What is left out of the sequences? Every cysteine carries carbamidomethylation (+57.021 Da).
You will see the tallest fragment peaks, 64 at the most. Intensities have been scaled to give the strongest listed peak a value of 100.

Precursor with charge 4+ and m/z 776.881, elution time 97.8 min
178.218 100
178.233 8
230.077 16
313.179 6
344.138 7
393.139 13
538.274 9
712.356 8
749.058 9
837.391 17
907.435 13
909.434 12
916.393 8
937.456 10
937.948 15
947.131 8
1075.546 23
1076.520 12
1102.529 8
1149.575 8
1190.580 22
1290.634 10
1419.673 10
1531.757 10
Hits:
* DNYVPEVSALDQEIIEVDPDTK[GG]EMLK (confidence 0.55)
Fragment annotation:
- b(2), 230.077
- b(3), 393.139
- y(8)++, 538.274
- y(8), 1075.546
- y(9), 1190.580
- y(12), 1531.757

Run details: Species: Homo sapiens. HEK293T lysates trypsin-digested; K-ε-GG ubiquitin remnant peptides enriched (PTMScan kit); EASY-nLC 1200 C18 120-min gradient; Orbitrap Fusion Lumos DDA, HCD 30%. Sample details: strain: HEK293T; material: cells; extract: K-ε-GG ubiquitin remnant peptide enrichment. For digestion, trypsin was used. For these measurements the instrument was Orbitrap Fusion Lumos and fragmentation was done by HCD.